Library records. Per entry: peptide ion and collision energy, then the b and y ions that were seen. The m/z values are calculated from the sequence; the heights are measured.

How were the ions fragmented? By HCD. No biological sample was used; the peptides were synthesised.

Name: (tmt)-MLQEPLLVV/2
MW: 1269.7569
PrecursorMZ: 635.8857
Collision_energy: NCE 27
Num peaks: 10
118.09 1 y1
217.15 34 y2
330.24 3 y3
474.29 2 b2
540.38 4 y5
602.35 7 b3
731.40 57 b4
941.53 100 b6
1054.62 68 b7
1153.69 1 b8

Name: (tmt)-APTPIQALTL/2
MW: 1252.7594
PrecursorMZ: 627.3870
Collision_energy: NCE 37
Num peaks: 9
132.10 6 y1
233.15 26 y2
301.21 16 b1
398.26 1 b2
499.31 100 b3
709.44 80 b5
837.50 35 b6
908.54 36 b7
1021.62 4 b8

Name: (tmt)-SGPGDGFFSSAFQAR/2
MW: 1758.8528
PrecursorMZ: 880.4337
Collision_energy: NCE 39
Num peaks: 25
175.12 68 y1
246.16 14 y2
317.20 66 b1
374.22 53 b2
471.28 1 b3
521.28 9 y4
528.30 11 b4
592.32 11 y5
643.32 100 b5
679.35 13 y6
700.35 37 b6
766.38 17 y7
847.41 51 b7
913.45 14 y8
994.48 9 b8
1060.52 5 y9
1081.52 5 b9
1117.54 92 y10
1168.55 8 b10
1232.57 5 y11
1239.58 10 b11
1289.59 4 y12
1386.65 12 b12
1443.67 8 y14
1585.75 4 b14

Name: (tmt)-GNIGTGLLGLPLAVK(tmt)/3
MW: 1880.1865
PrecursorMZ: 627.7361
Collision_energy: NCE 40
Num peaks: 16
287.19 5 b1
376.28 88 y1
378.76 11 y5^2
401.23 28 b2
475.34 53 y2
546.38 82 y3
571.34 29 b4
659.47 29 y4
672.39 17 b5
729.41 100 b6
756.52 87 y5
842.49 79 b7
926.62 6 y7
955.58 18 b8
1012.60 61 b9
1125.68 7 b10

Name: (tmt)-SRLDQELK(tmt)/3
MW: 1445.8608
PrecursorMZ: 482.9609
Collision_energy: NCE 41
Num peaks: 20
237.16 21 b2^2
245.18 1 y2^2
293.70 4 b3^2
317.20 5 b1
351.21 100 b4^2
376.28 59 y1
415.24 7 b5^2
473.30 4 b2
479.76 19 b6^2
489.36 40 y2
536.30 5 b7^2
586.39 3 b3
618.40 14 y3
701.41 19 b4
746.46 18 y4
829.47 2 b5
861.49 5 y5
958.52 8 b6
974.57 3 y6
1071.60 2 b7

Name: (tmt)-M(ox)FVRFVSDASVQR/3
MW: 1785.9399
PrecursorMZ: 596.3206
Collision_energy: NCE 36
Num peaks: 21
175.12 59 y1
303.18 5 y2
390.23 7 b4^2
402.25 6 y3
489.28 11 y4
524.27 6 b2
560.32 100 y5
614.32 15 b8^2
623.34 4 b3
632.34 7 y11^2
649.84 8 b9^2
675.34 18 y6
693.36 17 b10^2
705.88 23 y12^2
742.89 3 b11^2
762.37 55 y7
779.44 2 b4
806.92 4 b12^2
861.44 20 y8
1008.51 29 y9
1164.61 2 y10

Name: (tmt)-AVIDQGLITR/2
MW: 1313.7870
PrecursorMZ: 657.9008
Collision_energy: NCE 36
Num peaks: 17
175.12 28 y1
276.17 5 y2
301.21 30 b1
389.25 2 y3
400.28 28 b2
502.33 2 y4
513.36 17 b3
559.36 6 y5
628.39 68 b4
687.41 100 y6
756.45 11 b5
802.44 14 y7
813.47 56 b6
915.53 20 y8
926.55 34 b7
1014.59 23 y9
1039.63 9 b8

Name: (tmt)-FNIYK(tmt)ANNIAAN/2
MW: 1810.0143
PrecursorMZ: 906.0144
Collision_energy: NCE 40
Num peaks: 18
133.06 17 y1
204.10 7 y2
275.14 2 y3
377.24 56 b1
491.28 94 b2
598.37 14 b6^2
604.37 48 b3
655.39 47 b7^2
712.41 100 b8^2
767.43 27 b4
768.95 16 b9^2
804.47 6 b10^2
839.99 1 b11^2
1044.60 1 y8
1124.69 4 b5
1207.66 1 y9
1309.77 2 b7
1423.81 2 b8

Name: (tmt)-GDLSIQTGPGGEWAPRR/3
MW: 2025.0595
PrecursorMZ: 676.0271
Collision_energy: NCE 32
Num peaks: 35
175.12 28 y1
214.64 6 y3^2
250.16 3 y4^2
287.19 3 b1
343.20 11 y5^2
402.22 33 b2
407.72 1 y6^2
428.27 7 y3
436.23 2 y7^2
464.74 1 y8^2
499.31 4 y4
513.27 15 y9^2
515.30 26 b3
541.78 13 y10^2
592.30 6 y11^2
602.33 100 b4
656.33 2 y12^2
685.39 7 y5
712.87 1 y13^2
715.42 38 b5
756.39 2 y14^2
812.93 11 y15^2
814.43 2 y6
843.48 22 b6
870.44 3 y16^2
871.45 3 y7
926.48 12 b16^2
928.47 5 y8
944.53 6 b7
1001.55 9 b8
1025.53 8 y9
1082.55 6 y10
1183.60 6 y11
1311.66 2 y12
1341.68 2 b12